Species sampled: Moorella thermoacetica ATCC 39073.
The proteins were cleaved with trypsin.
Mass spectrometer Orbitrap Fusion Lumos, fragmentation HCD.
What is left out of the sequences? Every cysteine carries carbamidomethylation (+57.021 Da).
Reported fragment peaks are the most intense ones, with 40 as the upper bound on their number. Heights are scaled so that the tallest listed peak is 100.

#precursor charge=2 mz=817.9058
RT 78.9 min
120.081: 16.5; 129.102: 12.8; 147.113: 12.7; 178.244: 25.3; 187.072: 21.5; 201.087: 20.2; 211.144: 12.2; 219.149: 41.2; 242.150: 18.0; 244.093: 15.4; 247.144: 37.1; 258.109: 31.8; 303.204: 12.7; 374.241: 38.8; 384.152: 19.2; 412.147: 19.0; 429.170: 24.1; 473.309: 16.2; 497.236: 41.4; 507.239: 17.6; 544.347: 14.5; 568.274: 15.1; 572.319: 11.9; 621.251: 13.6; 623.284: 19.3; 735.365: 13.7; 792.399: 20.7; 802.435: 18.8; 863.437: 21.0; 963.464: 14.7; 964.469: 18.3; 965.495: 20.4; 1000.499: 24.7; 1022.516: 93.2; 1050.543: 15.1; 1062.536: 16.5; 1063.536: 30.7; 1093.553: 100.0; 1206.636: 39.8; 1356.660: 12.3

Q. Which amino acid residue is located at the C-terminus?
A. Lysine, written K.

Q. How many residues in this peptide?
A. 17 residues in total.

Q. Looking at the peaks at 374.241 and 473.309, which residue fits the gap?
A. Spacing 99.068 -> valine (V), residue mass 99.068.

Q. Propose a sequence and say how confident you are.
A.
1. GGENALAGYEEAVAGVK [almost certain]

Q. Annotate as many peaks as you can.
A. y1-H2O (129.102), y1 (147.113), int. GE (187.072), int. EA (201.087), int. LAG (242.150), b3 (244.093), y3 (303.204), y4 (374.241), b5-NH3 (412.147), b5 (429.170), y5 (473.309), y6 (544.347), y8 (802.435), y9 (965.495), y10 (1022.516), y11 (1093.553), y12 (1206.636)

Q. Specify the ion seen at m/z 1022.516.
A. The signal at m/z 1022.516 is annotated y10: the last 10 residues (GYEEAVAGVK), charge 1+.